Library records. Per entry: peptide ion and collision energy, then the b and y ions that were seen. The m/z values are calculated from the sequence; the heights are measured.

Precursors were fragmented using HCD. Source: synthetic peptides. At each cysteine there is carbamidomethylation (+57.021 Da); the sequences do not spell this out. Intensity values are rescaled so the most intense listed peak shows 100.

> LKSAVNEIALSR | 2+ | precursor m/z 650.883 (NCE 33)
#1 Mz 175.119 Int 5 [y1]
#2 Mz 242.186 Int 16 [b2]
#3 Mz 262.151 Int 2 [y2]
#4 Mz 329.218 Int 6 [b3]
#5 Mz 375.235 Int 3 [y3]
#6 Mz 400.255 Int 1 [b4]
#7 Mz 446.272 Int 9 [y4]
#8 Mz 499.324 Int 3 [b5]
#9 Mz 559.356 Int 10 [y5]
#10 Mz 594.341 Int 20 [y11^2]
#11 Mz 688.399 Int 8 [y6]
#12 Mz 802.442 Int 31 [y7]
#13 Mz 901.510 Int 21 [y8]
#14 Mz 972.547 Int 20 [y9]
#15 Mz 1059.579 Int 100 [y10]

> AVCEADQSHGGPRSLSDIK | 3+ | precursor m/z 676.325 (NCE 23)
#1 Mz 147.113 Int 4 [y1]
#2 Mz 171.113 Int 9 [b2]
#3 Mz 260.197 Int 49 [y2]
#4 Mz 331.143 Int 8 [b3]
#5 Mz 460.186 Int 4 [b4]
#6 Mz 486.777 Int 1 [y9^2]
#7 Mz 515.288 Int 3 [y10^2]
#8 Mz 531.223 Int 1 [b5]
#9 Mz 583.817 Int 1 [y11^2]
#10 Mz 627.333 Int 6 [y12^2]
#11 Mz 646.250 Int 3 [b6]
#12 Mz 691.363 Int 8 [y13^2]
#13 Mz 748.876 Int 17 [y14^2]
#14 Mz 784.395 Int 21 [y15^2]
#15 Mz 848.916 Int 22 [y16^2]
#16 Mz 884.389 Int 100 [b17^2]
#17 Mz 928.931 Int 52 [y17^2]
#18 Mz 940.931 Int 9 [b18^2]
#19 Mz 998.400 Int 1 [b9]

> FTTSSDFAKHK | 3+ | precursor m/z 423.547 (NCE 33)
#1 Mz 147.113 Int 100 [y1]
#2 Mz 249.123 Int 28 [b2]
#3 Mz 284.172 Int 81 [y2]
#4 Mz 412.267 Int 15 [y3]
#5 Mz 416.719 Int 34 [y7^2]
#6 Mz 460.235 Int 43 [y8^2]
#7 Mz 483.304 Int 21 [y4]
#8 Mz 510.759 Int 43 [y9^2]
#9 Mz 561.283 Int 28 [y10^2]
#10 Mz 630.372 Int 28 [y5]
#11 Mz 745.399 Int 25 [y6]
#12 Mz 832.431 Int 62 [y7]
#13 Mz 919.463 Int 45 [y8]

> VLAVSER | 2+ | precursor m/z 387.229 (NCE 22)
#1 Mz 175.119 Int 4 [y1]
#2 Mz 213.160 Int 35 [b2]
#3 Mz 284.197 Int 9 [b3]
#4 Mz 337.695 Int 3 [y6^2]
#5 Mz 391.194 Int 10 [y3]
#6 Mz 490.262 Int 13 [y4]
#7 Mz 561.299 Int 100 [y5]
#8 Mz 674.383 Int 13 [y6]

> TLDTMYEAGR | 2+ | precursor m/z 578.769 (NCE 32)
#1 Mz 175.119 Int 5 [y1]
#2 Mz 215.139 Int 39 [b2]
#3 Mz 232.140 Int 4 [y2]
#4 Mz 303.178 Int 16 [y3]
#5 Mz 330.166 Int 17 [b3]
#6 Mz 363.666 Int 1 [y6^2]
#7 Mz 431.214 Int 7 [b4]
#8 Mz 432.220 Int 15 [y4]
#9 Mz 562.254 Int 1 [b5]
#10 Mz 595.283 Int 44 [y5]
#11 Mz 726.324 Int 24 [y6]
#12 Mz 827.372 Int 38 [y7]
#13 Mz 925.397 Int 5 [b8]
#14 Mz 942.399 Int 100 [y8]
#15 Mz 1055.483 Int 2 [y9]

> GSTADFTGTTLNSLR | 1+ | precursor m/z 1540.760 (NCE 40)
#1 Mz 145.061 Int 2 [b2]
#2 Mz 175.119 Int 100 [y1]
#3 Mz 246.108 Int 5 [b3]
#4 Mz 288.203 Int 22 [y2]
#5 Mz 317.146 Int 7 [b4]
#6 Mz 375.235 Int 21 [y3]
#7 Mz 432.173 Int 16 [b5]
#8 Mz 489.278 Int 17 [y4]
#9 Mz 579.241 Int 10 [b6]
#10 Mz 602.362 Int 19 [y5]
#11 Mz 680.289 Int 7 [b7]
#12 Mz 703.410 Int 9 [y6]
#13 Mz 804.457 Int 4 [y7]
#14 Mz 861.479 Int 10 [y8]
#15 Mz 962.527 Int 6 [y9]
#16 Mz 1109.595 Int 71 [y10]
#17 Mz 1224.622 Int 3 [y11]
#18 Mz 1295.659 Int 3 [y12]